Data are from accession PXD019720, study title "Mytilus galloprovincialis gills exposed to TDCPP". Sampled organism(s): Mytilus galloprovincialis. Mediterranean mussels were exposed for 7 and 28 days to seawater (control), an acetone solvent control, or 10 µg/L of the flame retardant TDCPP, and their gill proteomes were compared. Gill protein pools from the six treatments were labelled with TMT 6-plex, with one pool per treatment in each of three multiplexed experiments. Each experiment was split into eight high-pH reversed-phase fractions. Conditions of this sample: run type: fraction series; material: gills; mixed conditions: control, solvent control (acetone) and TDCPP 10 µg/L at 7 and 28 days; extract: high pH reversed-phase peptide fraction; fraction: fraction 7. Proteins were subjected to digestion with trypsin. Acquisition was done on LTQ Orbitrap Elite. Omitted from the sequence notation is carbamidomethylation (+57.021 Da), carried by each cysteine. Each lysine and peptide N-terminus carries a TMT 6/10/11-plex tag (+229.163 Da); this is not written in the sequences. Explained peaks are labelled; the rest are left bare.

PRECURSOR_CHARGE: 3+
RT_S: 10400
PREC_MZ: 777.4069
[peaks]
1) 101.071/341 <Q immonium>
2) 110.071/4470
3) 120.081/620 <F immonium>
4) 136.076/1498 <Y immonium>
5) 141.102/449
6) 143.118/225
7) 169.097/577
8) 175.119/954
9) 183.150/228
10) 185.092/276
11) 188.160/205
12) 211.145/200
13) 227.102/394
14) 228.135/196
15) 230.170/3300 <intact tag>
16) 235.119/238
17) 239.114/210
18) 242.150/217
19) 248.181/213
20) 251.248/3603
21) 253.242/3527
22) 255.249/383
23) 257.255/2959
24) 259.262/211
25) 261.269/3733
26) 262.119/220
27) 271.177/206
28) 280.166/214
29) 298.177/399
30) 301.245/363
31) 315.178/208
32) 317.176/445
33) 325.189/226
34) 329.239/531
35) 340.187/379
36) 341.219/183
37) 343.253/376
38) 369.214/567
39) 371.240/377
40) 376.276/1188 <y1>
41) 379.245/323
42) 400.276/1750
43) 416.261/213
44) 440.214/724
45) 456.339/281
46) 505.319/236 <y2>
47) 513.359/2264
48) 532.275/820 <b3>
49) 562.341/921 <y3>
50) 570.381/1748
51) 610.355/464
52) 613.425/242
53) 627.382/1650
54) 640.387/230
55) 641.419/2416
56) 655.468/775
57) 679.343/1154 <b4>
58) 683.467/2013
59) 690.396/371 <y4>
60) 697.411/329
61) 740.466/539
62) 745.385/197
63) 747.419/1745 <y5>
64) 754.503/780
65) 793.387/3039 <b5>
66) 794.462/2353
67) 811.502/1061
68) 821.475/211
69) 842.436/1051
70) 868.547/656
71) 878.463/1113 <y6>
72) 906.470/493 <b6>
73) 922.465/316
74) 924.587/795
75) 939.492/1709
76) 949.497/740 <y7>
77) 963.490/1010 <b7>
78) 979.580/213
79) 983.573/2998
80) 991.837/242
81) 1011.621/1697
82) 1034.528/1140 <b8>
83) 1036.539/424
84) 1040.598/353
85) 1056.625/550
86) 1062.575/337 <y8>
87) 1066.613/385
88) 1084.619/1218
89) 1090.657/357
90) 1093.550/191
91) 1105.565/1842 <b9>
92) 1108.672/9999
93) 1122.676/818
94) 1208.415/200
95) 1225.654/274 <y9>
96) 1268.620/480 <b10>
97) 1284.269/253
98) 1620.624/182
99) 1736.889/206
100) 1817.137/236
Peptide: ACAFNLGAAYIAMGQGEK
Certainty: almost certain, 99%
Modified residues: only the fixed ones
Bond coverage: 15 of 17
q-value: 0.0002
Species: Mytilus galloprovincialis